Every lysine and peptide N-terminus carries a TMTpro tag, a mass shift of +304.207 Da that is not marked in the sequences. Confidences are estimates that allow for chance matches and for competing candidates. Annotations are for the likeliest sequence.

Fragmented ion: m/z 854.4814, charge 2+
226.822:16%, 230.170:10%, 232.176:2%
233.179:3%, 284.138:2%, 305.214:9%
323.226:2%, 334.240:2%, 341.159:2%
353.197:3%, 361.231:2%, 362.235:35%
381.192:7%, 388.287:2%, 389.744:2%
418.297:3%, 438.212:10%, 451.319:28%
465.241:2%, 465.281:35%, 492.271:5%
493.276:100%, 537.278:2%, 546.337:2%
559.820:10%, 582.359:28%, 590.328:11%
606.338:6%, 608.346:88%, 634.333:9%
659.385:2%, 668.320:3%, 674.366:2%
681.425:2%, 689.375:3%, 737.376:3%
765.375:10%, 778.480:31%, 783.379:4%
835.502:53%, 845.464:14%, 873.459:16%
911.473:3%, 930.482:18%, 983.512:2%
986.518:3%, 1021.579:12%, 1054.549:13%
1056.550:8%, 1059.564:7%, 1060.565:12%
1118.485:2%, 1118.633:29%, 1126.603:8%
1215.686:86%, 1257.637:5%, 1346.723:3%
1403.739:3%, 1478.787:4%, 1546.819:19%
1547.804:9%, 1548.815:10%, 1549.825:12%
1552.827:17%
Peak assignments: 451.319 y_1, 582.359 y_2, 681.425 y_3, 778.480 y_4, 835.502 y_5, 1021.579 y_6, 1118.633 y_7, 559.820 y_7++, 1215.686 y_8, 608.346 y_8++, 1346.723 y_9, 362.235 b_1, 493.276 b_2, 590.328 b_3, 873.459 b_5, 930.482 b_6, 1126.603 b_8, 1257.637 b_9, 334.240 a_1, 465.281 a_2, 845.464 a_5, 284.138 int(PW), 341.159 int(PWG), 381.192 int(PPW), 438.212 int(PPWG), 537.278 int(PWGPV), 634.333 int(PPWGPV), 668.320 int(PWGPVM), 305.214 cleaved tag
Candidate: GMPPWGPVMK
Assignment confidence: 0.99
Monoisotopic mass: 1706.9497 Da | Explained intensity: 76% | Cleavages seen: 9 of 9 | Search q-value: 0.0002 | Neutral mass: 1706.948 Da | Residues the ladder does not order: none

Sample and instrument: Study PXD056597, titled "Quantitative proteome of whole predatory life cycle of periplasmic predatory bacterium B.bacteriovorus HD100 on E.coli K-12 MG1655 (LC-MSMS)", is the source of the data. The sample was sourced from Bdellovibrio bacteriovorus HD100. The sample: strain: HD100 and K-12 MG1655; material: cell pellet; genotype: wild type; medium: Ca/HEPES buffer. The sample was digested using trypsin. Spectrometer: Orbitrap Fusion Lumos.